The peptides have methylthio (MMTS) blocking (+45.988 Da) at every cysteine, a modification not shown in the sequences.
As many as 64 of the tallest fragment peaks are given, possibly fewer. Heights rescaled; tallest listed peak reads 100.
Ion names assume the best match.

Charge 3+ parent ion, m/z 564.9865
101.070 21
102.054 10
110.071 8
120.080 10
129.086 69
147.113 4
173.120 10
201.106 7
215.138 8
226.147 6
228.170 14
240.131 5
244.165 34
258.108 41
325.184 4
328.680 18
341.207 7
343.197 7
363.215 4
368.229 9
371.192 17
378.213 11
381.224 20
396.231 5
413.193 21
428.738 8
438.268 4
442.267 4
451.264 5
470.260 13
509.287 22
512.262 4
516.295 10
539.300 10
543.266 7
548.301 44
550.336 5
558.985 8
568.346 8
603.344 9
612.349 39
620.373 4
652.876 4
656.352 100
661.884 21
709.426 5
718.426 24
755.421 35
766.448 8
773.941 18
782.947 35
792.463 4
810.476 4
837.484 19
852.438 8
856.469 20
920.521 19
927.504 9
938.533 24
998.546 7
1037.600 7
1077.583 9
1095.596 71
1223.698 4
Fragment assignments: 147.113 y1 | 244.165 y2 | 381.224 y3 | 509.287 y4 | 656.352 y5 | 328.680 y5^2 | 755.421 y6 | 378.213 y6^2 | 856.469 y7 | 428.738 y7^2 | 927.504 y8 | 998.546 y9 | 1095.596 y10 | 548.301 y10^2 | 1223.698 y11 | 612.349 y11^2 | 661.884 y12^2 | 718.426 y13^2 | 782.947 y14^2 | 258.108 b3 | 371.192 b4 | 470.260 b5 | 766.448 b8 | 837.484 b9 | 938.533 b10 | 1037.600 b11 | 363.215 y3-18 | 1077.583 y10-18 | 539.300 y10-18^2 | 603.344 y11-18^2 | 652.876 y12-18^2 | 709.426 y13-18^2 | 773.941 y14-18^2 | 920.521 b10-18 | 101.070 a2 | 343.197 a4 | 442.267 a5 | 558.985 prec-18^3 | 228.170 int(VK) | 368.229 int(KPAA) | 413.193 int(FQH) | 512.262 int(VFQH) | 102.054 imm. E | 110.071 imm. H | 120.080 imm. F
Suggested sequence: GAEIVKPAATVFQHPK
Match confidence: very strong, 99%
Alternatives: -
Molecular formula: C78H125N21O21; Calculated monoisotopic mass: 1691.9359 Da; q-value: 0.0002; Order taken from the database: G1-A2

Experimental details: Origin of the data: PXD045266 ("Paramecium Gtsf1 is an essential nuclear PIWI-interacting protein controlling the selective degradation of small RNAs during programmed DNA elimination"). The sample was sourced from Paramecium triaurelia. Experimental condition: strain: 51; material: whole cells; time: about 1.5 h before onset of autogamy; extract: anti-FLAG immunoprecipitation. Peptides were generated by digestion with trypsin. Spectra from LTQ Orbitrap Elite.